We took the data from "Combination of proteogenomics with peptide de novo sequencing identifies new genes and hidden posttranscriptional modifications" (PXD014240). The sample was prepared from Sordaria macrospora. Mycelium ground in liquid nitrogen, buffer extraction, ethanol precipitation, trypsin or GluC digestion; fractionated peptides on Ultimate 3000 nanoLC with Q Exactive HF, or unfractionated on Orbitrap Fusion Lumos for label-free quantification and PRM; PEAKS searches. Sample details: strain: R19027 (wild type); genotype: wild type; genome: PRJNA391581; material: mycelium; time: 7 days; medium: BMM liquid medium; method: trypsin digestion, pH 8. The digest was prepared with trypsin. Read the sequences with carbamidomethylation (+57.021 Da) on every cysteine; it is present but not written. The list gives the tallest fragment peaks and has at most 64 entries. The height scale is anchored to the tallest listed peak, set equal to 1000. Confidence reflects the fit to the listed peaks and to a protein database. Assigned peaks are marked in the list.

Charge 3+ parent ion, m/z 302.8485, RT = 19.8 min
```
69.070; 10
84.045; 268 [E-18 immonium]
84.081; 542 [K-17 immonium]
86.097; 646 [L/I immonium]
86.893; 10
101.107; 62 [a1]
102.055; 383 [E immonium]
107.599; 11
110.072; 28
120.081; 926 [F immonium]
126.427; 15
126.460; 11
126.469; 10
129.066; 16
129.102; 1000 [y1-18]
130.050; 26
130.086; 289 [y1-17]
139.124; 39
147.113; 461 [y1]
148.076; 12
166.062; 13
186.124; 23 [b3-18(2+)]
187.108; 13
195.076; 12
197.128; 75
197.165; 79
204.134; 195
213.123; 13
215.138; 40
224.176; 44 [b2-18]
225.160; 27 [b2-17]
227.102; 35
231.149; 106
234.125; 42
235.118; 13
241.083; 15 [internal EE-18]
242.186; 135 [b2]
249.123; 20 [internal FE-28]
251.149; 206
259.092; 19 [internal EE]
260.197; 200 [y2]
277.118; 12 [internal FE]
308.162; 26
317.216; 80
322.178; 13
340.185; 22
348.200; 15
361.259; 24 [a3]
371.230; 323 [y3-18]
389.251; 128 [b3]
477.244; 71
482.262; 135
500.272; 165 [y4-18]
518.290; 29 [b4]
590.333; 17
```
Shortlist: {"KLFEEIK": "98%"}
Mods: none | Monoisotopic mass: 905.5222 Da | Intensity explained: 80% | Bonds covered: 5 of 6 | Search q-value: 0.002 | From protein: Adenosine 5'-monophosphoramidase HNT1 (SMACR_05912, A0A8S9A0D2) | Organism: Sordaria macrospora